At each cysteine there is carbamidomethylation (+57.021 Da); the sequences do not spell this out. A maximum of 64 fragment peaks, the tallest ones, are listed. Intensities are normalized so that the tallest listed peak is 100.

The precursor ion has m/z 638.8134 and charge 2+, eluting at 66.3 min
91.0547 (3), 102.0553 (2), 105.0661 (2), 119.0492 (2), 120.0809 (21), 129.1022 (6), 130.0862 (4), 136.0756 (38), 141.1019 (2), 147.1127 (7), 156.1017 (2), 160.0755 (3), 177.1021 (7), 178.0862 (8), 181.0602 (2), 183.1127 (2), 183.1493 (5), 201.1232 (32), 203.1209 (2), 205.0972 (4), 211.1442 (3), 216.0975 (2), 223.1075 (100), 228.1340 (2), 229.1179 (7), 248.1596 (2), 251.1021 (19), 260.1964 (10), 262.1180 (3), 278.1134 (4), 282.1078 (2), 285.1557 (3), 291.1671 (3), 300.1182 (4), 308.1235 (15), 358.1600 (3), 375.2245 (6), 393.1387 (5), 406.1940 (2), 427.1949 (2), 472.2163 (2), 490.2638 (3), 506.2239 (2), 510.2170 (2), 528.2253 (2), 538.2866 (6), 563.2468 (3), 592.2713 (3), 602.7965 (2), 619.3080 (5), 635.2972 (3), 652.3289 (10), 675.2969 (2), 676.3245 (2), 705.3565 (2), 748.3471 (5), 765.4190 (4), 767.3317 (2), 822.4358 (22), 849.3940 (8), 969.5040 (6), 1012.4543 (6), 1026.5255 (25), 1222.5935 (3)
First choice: SYGFGLNYDLK (prob. 99%)
Chemical formula: C60H85N13O18
Theoretical neutral mass: 1275.6136 Da
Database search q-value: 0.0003
Residues whose order the peaks leave open: S1-Y2
Labelled peaks: 120.0809 -> imm. F, 129.1022 -> y1-H2O, 130.0862 -> y1-NH3, 136.0756 -> imm. Y, 147.1127 -> y1, 177.1021 -> int. GF-CO, 205.0972 -> int. GF, 223.1075 -> a2, 228.1340 -> int. LN, 251.1021 -> b2, 260.1964 -> y2, 262.1180 -> int. GFG, 278.1134 -> int. NY, 285.1557 -> int. GLN, 308.1235 -> b3, 375.2245 -> y3, 393.1387 -> int. NYD, 506.2239 -> int. LNYD, 538.2866 -> y4, 635.2972 -> y5-NH3, 652.3289 -> y5, 765.4190 -> y6, 822.4358 -> y7, 969.5040 -> y8, 1026.5255 -> y9
Likely interfering peptide: DIESTFPLYTEENQTK/3 at m/z 638.97, with 229.1179 -> b2, 248.1596 -> y2, 358.1600 -> b3, 490.2638 -> y4, 619.3080 -> y5, 748.3471 -> y6, 849.3940 -> y7, 1012.4543 -> y8, 1222.5935 -> y10

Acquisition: The sample was taken from Segatella baroniae B14. Experimental condition: strain: B14; material: cells; medium: M2-B. Enzyme used for proteolysis: trypsin. Fragmentation: HCD; instrument: Q Exactive HF.